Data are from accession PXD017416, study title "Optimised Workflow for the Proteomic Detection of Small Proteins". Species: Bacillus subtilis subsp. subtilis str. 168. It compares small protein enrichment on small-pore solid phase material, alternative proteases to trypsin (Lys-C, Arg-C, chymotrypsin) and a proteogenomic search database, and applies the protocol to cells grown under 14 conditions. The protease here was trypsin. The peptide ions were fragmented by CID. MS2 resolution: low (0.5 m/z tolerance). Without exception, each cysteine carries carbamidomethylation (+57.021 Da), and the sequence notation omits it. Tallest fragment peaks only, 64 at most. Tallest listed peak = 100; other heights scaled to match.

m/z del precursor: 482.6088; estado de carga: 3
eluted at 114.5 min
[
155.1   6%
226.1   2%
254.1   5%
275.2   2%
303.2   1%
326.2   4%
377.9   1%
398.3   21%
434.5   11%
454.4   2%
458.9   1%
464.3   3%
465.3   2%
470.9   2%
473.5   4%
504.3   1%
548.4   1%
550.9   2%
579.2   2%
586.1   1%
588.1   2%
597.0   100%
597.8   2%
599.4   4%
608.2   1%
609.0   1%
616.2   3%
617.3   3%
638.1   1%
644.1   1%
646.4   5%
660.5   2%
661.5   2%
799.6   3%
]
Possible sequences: {"[+26.0157]-AGVPIDIHLTLDR": "85%", "something unlisted": "15%"}
Modified residues: an acetaldehyde adduct on the N-terminus | Precursor mass error: +0.5 ppm | Explained intensity: 76% | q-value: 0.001 | Protein: Probable 6-phospho-beta-glucosidase (licH, P46320) | Location: 62-74 | Neutral mass: 1444.805 Da
Matched peaks: 434.5 y7++ | 597.0 y10++ | 398.3 y10+++ | 646.4 y11++ | 155.1 b2 | 254.1 b3 | 464.3 b5 | 579.2 b6 | 599.4 y5-H2O